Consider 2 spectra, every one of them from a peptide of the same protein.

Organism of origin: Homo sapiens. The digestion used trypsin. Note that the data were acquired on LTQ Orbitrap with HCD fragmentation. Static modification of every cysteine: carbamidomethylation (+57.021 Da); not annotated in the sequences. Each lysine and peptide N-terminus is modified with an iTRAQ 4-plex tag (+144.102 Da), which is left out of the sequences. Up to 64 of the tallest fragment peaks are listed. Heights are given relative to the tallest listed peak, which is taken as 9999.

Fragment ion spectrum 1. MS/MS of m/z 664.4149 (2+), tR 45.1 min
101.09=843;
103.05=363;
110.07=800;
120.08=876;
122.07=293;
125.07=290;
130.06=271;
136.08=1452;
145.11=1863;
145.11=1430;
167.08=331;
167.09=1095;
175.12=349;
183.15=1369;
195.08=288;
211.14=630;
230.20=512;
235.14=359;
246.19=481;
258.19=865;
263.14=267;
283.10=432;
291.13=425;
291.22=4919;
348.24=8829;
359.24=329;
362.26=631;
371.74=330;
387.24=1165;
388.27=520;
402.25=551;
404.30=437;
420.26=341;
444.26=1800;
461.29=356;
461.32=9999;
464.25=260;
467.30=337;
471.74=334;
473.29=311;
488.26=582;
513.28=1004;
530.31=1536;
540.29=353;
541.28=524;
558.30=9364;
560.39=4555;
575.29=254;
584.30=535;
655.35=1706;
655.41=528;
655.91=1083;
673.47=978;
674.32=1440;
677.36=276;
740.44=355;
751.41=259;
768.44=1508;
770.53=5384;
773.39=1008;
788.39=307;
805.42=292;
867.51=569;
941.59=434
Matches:
1) LEGNPIVLGK	confident, 99%
Explained peaks:
y1 +K 291.22
y2 +G 348.24
y3 +L 461.32
y4 +V 560.39
y5 +I 673.47
y6 +P 770.53
y8 +GN 941.59
b1 +L 258.19
b2 +E 387.24
b3 +G 444.26
b4 +N 558.30
b5 +P 655.35
b6 +I 768.44
b7 +V 867.51
b4-H2O 540.29
b4-NH3 541.28
b6-NH3 751.41
a1 230.20
a2 359.24
a4 530.31
a6 740.44
p-H2O++ 655.41
p-NH3++ 655.91
internal PI-CO 183.15
internal PI 211.14

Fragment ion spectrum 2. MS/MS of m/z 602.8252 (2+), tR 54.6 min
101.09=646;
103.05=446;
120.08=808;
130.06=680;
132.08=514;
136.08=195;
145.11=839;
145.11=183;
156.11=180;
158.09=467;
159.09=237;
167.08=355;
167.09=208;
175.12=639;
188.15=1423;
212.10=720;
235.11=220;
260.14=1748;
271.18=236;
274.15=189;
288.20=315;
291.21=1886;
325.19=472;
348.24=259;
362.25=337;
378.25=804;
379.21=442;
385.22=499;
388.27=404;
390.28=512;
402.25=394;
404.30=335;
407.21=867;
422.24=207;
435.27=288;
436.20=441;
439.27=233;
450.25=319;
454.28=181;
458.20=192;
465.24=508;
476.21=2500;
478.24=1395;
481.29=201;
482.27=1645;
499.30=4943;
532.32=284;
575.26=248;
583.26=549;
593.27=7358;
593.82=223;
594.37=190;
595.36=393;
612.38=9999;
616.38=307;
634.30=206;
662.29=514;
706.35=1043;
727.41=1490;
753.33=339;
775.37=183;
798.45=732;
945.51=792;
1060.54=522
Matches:
1) DFADIPNLR	confident, 99%
Explained peaks:
y1 +R 175.12
y2 +L 288.20
y3 +N 402.25
y4 +P 499.30
y5 +I 612.38
y6 +D 727.41
y7 +A 798.45
y8 +F 945.51
b1 +D 260.14
b2 +F 407.21
b3 +A 478.24
b4 +D 593.27
b5 +I 706.35
y1-NH3 158.09
y2-NH3 271.18
y3-NH3 385.22
y4-H2O 481.29
y4-NH3 482.27
y5-NH3 595.36
b4-H2O 575.26
a2 379.21
a3 450.25
p-H2O++ 593.82
internal PN 212.10
internal IPN 325.19
imm F 120.08
cleaved tag 145.11

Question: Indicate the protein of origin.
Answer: Mimecan (OGN, P20774).

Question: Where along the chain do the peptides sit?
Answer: DFADIPNLR (138-146), LEGNPIVLGK (272-281).

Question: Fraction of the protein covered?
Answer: 19 of 298 residues covered (6%).